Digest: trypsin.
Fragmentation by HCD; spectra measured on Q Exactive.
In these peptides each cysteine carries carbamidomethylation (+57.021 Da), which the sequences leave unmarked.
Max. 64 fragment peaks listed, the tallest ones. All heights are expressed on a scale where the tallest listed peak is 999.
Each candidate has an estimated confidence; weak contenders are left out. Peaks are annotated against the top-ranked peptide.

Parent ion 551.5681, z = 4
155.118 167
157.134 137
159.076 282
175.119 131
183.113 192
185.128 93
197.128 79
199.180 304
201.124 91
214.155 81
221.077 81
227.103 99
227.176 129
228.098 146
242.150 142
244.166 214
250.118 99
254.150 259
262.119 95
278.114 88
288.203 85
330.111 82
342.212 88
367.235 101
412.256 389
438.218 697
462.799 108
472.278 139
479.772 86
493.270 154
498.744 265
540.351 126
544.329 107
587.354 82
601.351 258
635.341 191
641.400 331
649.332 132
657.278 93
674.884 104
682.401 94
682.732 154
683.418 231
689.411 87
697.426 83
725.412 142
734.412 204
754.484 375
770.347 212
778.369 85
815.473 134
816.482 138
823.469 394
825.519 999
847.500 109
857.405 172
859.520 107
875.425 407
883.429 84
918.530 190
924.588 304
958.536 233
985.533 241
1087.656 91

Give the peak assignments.
157.134: int(AI-CO), 159.076: b2, 183.113: int(VT-H2O), 185.128: int(AI), 197.128: int(PV), 201.124: int(VT), 228.098: b3-H2O, 244.166: y2, 250.118: int(NY-CO), 262.119: int(FN), 278.114: int(NY), 412.256: y4, 462.799: y9++, 493.270: b10-NH3++, 540.351: y5, 544.329: y10++, 601.351: y11++, 641.400: y6, 674.884: y12++, 682.401: y19+++, 682.732: y19+++ iso1, 725.412: y13++, 754.484: y7, 823.469: y15++, 825.519: y8, 924.588: y9, 985.533: b10-NH3, 1087.656: y10

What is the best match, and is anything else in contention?
ASSAIKPVTFNYVALTKPAPK
ID confidence: very strong